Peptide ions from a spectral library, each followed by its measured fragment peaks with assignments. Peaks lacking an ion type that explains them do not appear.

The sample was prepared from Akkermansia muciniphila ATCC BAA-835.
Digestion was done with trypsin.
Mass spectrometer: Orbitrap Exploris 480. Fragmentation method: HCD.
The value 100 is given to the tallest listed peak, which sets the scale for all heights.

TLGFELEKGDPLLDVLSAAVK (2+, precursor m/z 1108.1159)
120.081 30 Imm-F
129.102 67 y1-18
147.113 29 y1
187.143 17 a2
197.129 50 b2-18
215.140 18 b2
246.181 21 y2
272.161 15 b3
317.220 26 y3
388.255 19 y4
439.257 14 int. DPLL
475.292 35 y5
530.256 18 b5-18
548.270 29 b5
588.370 18 y6
643.342 22 b6-18
661.358 15 b6
687.447 32 y7
764.898 54 b14^2
772.394 17 b7-18
790.403 30 b7
802.470 18 y8
814.428 24 b15^2
918.491 20 b8
975.512 25 b9
1001.045 19 y19^2
1001.553 45 y19^2 M+1
1090.543 96 b10
1099.091 27 prec-18^2
1099.599 63 prec-17^2
1125.689 100 y11
1297.737 97 y13
1413.760 20 b13
1425.833 29 y14
1426.827 32 y14 M+1
1528.784 18 b14
1554.885 19 y15
Certainty: high, 99%

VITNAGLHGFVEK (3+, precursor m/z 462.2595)
102.055 6 Imm-E
110.071 12 Imm-H
120.081 15 Imm-F
129.102 32 y1-18
130.086 17 y1-17
147.113 29 y1
185.165 100 a2
213.160 22 b2
243.109 6 int. NAG
258.144 14 y2-18
276.155 13 y2
287.134 8 int. TNA
344.156 7 int. TNAG
358.690 6 y6^2
375.227 8 y3
441.224 5 int. HGFV
443.741 9 y8^2
456.255 12 prec-18^3
479.261 21 y9^2
522.293 7 y4
527.764 8 y10-17^2
536.283 17 y10^2
577.802 6 y11-18^2
578.295 15 y11-17^2
579.312 29 y5
586.806 49 y11^2
643.343 8 y12^2
716.371 38 y6
829.457 8 y7
886.479 31 y8
957.511 30 y9
1071.548 9 y10
Certainty: high, 99%

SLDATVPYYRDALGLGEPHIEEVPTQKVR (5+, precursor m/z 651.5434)
110.071 8 Imm-H
173.128 91 a2
175.118 4 y1
183.113 7 b2-18
201.123 30 b2
228.134 8 int. GLG
270.108 19 int. DAT-18
288.119 15 int. DAT
316.150 16 b3
364.724 8 y6^2
369.177 13 b4-18
470.222 5 b5-18
478.268 7 y12^3
716.899 29 y12^2
728.441 17 y6
803.094 4 y21^3
809.930 8 y14^2
857.454 8 y22^3
889.808 100 y23^3
894.984 10 y16^2
922.816 7 y24^3
1085.596 11 y9
1198.673 5 y10
Certainty: high, 99%

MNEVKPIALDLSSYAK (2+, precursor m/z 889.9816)
104.053 4 Imm-M
129.102 17 y1-18
130.087 2 y1-17
136.076 5 Imm-Y
147.112 4 y1
201.125 2 y2-17
218.150 6 y2
228.170 5 int. VK
244.093 5 int. NE
246.090 17 b2
316.151 3 int. DLS
343.161 8 int. NEV
347.139 2 a3
358.108 3 b3-17
375.133 67 b3
381.213 4 y3
446.206 8 a4
457.173 6 b4-17
468.246 5 y4
474.202 23 b4
510.291 3 int. PIALD
555.277 5 y5
556.293 5 b10^2
589.329 3 y11^2
612.834 2 b11^2
644.868 2 y12-17^2
647.347 2 b12-18^2
653.373 11 y12^2
668.361 10 y6
699.348 2 b6
702.904 2 y13^2
767.425 3 y14^2
783.386 5 y7
812.440 4 b7
824.446 4 y15^2
880.954 3 prec-18^2
881.458 4 prec-17^2
883.466 2 b8
896.467 5 y8
967.513 11 y9
978.550 2 b9-18
996.556 3 b9
1080.593 4 y10
1111.584 6 b10
1159.634 5 y11-18
1177.646 100 y11
1305.742 20 y12
1380.735 2 b13-18
1404.802 5 y13
Certainty: fairly high, 90%